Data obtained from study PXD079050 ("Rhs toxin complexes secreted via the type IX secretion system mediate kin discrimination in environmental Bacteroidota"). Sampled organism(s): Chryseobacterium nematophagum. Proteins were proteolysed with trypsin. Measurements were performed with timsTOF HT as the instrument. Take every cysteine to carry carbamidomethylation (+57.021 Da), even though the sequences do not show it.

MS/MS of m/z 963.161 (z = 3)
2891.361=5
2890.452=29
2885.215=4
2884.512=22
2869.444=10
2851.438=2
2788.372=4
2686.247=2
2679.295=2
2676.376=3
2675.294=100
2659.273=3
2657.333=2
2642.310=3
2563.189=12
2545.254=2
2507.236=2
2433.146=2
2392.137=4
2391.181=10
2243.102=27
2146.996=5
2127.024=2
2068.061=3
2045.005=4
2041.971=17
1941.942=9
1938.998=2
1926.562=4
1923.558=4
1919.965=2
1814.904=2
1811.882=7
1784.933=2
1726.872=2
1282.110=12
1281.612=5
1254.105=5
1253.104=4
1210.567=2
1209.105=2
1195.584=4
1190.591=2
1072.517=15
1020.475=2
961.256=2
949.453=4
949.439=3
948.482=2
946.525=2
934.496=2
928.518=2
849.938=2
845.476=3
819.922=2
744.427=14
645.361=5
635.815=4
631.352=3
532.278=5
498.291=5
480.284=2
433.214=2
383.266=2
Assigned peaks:
| m/z | ion |
|---|---|
| 949.439 | y9 |
| 1020.475 | y10 |
| 635.815 | y12++ |
| 1941.942 | y19 |
| 1072.517 | y21++ |
| 2243.102 | y22 |
| 1195.584 | y23++ |
| 1253.104 | y24++ |
| 1281.612 | y25++ |
| 2675.294 | y26 |
| 2788.372 | y27 |
| 383.266 | b4 |
| 498.291 | b5 |
| 645.361 | b6 |
| 744.427 | b7 |
| 845.476 | b8 |
| 946.525 | b9 |
| 1190.591 | b11 |
| 934.496 | b18++ |
| 1938.998 | b19 |
| 2642.310 | b26 |
| 2127.024 | y21-NH3 |
| 480.284 | b5-H2O |
| 928.518 | b9-H2O |
| 1282.110 | y25++ M+1 |
Matches:
1) VILGDFVTTEDGTGIVHIAPTFGADDAR [99%]
Modifications: none; Elemental formula: C128H199N33O43; Calculated monoisotopic mass: 2886.4400 Da; Share of listed intensity explained: 54%; Backbone bonds with an ion: 14 of 27; From protein: Isoleucine--tRNA ligase (ileS, A0A3M7TE46); Taxon: Chryseobacterium nematophagum; Precursor neutral mass: 2886.461 Da; Stretches of unproven order: E10-D11, G12-V16, H17-I18, P20-D26, A27-R28